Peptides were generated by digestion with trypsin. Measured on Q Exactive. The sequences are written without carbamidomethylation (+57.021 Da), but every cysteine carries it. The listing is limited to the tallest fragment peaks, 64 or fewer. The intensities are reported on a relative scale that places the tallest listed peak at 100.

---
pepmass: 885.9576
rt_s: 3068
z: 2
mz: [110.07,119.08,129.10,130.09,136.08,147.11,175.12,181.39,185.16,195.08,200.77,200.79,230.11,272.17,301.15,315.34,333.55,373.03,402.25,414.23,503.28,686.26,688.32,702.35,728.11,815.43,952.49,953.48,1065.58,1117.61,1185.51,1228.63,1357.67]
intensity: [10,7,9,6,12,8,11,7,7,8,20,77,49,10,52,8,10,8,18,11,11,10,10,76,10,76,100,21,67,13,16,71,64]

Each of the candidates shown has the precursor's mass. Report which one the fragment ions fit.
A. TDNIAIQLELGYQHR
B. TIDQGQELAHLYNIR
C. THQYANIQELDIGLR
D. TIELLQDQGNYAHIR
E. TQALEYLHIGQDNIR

Option E: TQALEYLHIGQDNIR.

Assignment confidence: very strong, 99%
Ions assigned:
m/z 175.12: y1
m/z 402.25: y3
m/z 702.35: y6
m/z 815.43: y7
m/z 952.49: y8
m/z 1065.58: y9
m/z 1228.63: y10
m/z 1357.67: y11
m/z 230.11: b2
m/z 301.15: b3
m/z 414.23: b4
m/z 688.32: b6-18
m/z 110.07: imm(H)
m/z 136.08: imm(Y)